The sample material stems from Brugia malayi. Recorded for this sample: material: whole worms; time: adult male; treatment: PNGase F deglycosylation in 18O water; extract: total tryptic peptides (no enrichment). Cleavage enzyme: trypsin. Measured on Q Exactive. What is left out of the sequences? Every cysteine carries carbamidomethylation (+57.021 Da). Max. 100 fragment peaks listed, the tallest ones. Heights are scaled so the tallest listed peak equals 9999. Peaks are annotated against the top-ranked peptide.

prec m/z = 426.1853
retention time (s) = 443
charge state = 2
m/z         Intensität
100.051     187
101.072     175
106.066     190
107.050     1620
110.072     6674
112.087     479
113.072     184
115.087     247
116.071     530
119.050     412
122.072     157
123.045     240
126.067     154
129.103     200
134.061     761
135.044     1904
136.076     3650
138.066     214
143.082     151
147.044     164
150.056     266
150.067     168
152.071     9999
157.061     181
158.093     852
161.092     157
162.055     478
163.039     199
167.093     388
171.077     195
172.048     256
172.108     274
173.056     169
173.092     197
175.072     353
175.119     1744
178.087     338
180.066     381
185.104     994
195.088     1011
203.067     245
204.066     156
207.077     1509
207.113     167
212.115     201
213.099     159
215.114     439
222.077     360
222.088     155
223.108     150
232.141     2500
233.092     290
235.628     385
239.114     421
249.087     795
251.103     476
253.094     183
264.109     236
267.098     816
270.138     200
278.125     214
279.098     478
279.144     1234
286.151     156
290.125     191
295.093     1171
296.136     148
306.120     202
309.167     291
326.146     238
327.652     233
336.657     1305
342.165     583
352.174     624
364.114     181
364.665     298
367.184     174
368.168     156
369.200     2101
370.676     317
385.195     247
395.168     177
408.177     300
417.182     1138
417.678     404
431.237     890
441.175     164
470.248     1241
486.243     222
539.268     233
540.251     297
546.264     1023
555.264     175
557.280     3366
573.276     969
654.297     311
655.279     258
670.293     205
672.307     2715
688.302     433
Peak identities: -
Proposed sequence: not identified